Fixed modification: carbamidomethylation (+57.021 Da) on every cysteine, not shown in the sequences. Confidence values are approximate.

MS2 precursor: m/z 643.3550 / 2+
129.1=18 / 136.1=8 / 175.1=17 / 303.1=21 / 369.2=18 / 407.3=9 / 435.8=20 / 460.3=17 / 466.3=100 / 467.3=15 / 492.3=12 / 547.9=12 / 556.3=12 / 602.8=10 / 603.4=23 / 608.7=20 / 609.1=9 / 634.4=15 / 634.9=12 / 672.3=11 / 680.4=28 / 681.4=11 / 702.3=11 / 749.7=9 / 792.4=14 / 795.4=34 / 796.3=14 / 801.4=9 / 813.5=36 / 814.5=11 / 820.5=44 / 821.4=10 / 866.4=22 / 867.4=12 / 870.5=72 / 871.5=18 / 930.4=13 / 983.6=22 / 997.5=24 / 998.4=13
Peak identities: b2 or y1 175.1, b3 303.1, y3 369.2, y7++ 407.3, y8++ 435.8, y4 466.3, y4 iso1 467.3, y9++ 492.3, y10++ or b11++ 556.3, y5 603.4, precursor-H2O++ 634.4, a8 792.4, y7 813.5, y7 iso1 814.5, b8 820.5, b8 iso1 821.4, y8 870.5, y8 iso1 871.5, y9 983.6, b10-NH3 997.5, b10-NH3 iso1 998.4
Candidate peptides:
1. SSQLGPIHPPPR [0.99]
Monoisotopic mass: 1284.6939 Da
Precursor error: +1.2 ppm
Intensity explained: 65%
Cleavages seen: 6 of 11
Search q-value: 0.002
Protein's organism: Homo sapiens
Neutral mass: 1284.695 Da
Specificity: one end was not made by the enzyme
Order not fixed by the main ion series: S1-Q3, P6-I7, P10-R12

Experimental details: Sample: Homo sapiens. Digestion was done with trypsin. Instrument: Orbitrap Fusion Lumos, HCD. Fragment m/z values are accurate only to about 0.5.